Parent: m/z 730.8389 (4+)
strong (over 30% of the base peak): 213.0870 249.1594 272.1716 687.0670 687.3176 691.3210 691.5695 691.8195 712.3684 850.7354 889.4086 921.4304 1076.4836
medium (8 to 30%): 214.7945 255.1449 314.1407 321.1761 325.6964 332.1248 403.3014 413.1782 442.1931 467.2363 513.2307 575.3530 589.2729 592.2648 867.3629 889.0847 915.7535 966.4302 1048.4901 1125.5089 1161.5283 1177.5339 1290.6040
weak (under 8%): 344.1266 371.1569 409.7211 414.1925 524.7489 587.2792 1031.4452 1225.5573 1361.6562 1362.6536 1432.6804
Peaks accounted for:
mz,ion
403.3014,y3
575.3530,y5
409.7211,y7(2+)
467.2363,y8(2+)
1048.4901,y9
524.7489,y9(2+)
1177.5339,y10
589.2729,y10(2+)
1290.6040,y11
1361.6562,y12
1432.6804,y13
1125.5089,y21(2+)
850.7354,y25(3+)
889.0847,y26(3+)
921.4304,y27(3+)
691.3210,y27(4+)
371.1569,b4
1031.4452,y9-NH3
592.2648,b13-H2O(2+)
442.1931,int. PDTGA
513.2307,int. PDTGAA
691.5695,y27(4+) 13C
691.8195,y27(4+) 13C2
1362.6536,y12 13C
Hits: {"GTPDTGAASEEKGDTAAALEDDNEGDKKK": "90%"}
Modified residues: none | Matched intensity: 49% | Protein match: Eukaryotic translation initiation factor 5B (Eif5b, Q05D44) | Protein positions: 286-314 | Precursor neutral mass: 2919.326 Da | Order not shown by the fragments: G1-T2, T5-A8, S9-A16, N23-E24, G25-D26

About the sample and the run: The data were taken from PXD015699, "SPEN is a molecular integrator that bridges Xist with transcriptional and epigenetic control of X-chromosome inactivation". The biological material was derived from Mus musculus. Conditions of this sample: material: nuclear extract; extract: GFP-trap immunoprecipitate. Digestion: trypsin. Measured on Q Exactive HF-X (HCD).